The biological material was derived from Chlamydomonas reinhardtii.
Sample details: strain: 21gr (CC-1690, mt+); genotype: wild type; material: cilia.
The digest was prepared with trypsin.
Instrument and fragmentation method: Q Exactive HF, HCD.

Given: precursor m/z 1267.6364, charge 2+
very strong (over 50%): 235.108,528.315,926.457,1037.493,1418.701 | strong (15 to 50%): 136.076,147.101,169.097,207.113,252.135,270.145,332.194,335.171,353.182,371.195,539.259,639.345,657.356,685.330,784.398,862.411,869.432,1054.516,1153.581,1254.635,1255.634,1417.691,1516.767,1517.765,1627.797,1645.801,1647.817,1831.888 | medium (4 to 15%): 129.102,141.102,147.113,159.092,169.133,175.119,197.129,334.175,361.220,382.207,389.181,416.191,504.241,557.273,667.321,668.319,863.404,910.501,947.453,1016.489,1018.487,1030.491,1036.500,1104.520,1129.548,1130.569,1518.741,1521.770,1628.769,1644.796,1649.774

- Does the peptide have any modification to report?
  None.

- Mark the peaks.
  147.113 is y1; 332.194 is y3; 528.315 is y5; 657.356 is y6; 869.432 is y8; 926.457 is y9; 1054.516 is y10; 1153.581 is y11; 1254.635 is y12; 1417.691 is y13; 1516.767 is y14; 235.108 is b2; 334.175 is b3; 1018.487 is b9; 129.102 is y1-H2O; 639.345 is y6-H2O; 1036.500 is y10-H2O; 1037.493 is y10-NH3; 1627.797 is y15-NH3; 1647.817 is b15-H2O; 207.113 is a2; 141.102 is int PA-CO; 169.097 is int PA; 169.133 is int VP-CO; 197.129 is int VP; 252.135 is int PAT-H2O; 270.145 is int PAT; 371.195 is int PATT; 382.207 is int VQGP; 389.181 is int TTW; 416.191 is int TWQ; 557.273 is int PATTW; 685.330 is int PATTWQ; 136.076 is imm(Y); 159.092 is imm(W); 1255.634 is y12 13C; 1418.701 is y13 13C; 1517.765 is y14 13C

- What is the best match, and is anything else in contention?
  1. YAVPATTWQVYTVQGPDEPVGQK (very strong)

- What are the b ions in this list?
  b2, b3 and b9.

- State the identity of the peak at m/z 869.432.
  What appears at m/z 869.432 is y8, namely the last 8 residues (PDEPVGQK), charge 1+.

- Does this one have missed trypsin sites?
  The peptide contains none.